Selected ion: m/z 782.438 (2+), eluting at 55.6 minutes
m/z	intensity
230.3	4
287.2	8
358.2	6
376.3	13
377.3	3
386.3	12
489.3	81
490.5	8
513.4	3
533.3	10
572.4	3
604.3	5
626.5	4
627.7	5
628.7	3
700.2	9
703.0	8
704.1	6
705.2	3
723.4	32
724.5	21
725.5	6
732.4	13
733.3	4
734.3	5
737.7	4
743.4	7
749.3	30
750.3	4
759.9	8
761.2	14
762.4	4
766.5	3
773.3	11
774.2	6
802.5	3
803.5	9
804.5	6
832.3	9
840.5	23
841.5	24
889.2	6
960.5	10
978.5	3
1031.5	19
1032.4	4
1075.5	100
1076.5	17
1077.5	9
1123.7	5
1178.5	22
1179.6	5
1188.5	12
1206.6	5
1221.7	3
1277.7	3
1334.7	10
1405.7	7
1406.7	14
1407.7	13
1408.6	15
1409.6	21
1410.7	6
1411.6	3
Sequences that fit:
1. [+229.1629]-GVFC[+125.0477]AGADLK[+229.1629] - 99%
PTMs: a TMT 6/10/11-plex tag on the N-terminus, N-ethylmaleimide on C4 and a TMT 6/10/11-plex tag on K10
Formula: C65[13C]8H116N14[15N]2O19S
Bonds covered: 8 of 9
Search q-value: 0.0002
Protein's organism: Mus musculus
Order not shown by the fragments: G6-A7
Marked peaks: 1075.5 is b8 | 489.3 is y2 | 1178.5 is y8 | 1031.5 is y7 | 1076.5 is b8 iso1 | 761.2 is b4 | 732.4 is y5 | 376.3 is y1 | 386.3 is b2 | 1188.5 is b9 | 773.3 is precursor-H2O 2+ | 533.3 is b3 | 960.5 is b7 | 832.3 is b5 | 803.5 is y6 | 490.5 is y2 iso1 | 287.2 is b1 | 743.4 is b4-H2O | 604.3 is y3 | 1179.6 is y8 iso1 | 1032.4 is y7 iso1 | 762.4 is b4 iso1 | 377.3 is y1 iso1 | 1277.7 is y9

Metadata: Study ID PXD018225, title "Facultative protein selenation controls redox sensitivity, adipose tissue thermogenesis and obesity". Source species: Mus musculus. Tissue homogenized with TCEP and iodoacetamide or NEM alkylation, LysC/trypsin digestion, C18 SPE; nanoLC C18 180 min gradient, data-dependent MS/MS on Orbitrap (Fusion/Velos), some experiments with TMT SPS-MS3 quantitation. The proteins underwent trypsin digestion. The instrument in this experiment was LTQ Orbitrap Velos; ions were fragmented by CID. Expect fragment mass errors of up to 0.5 m/z.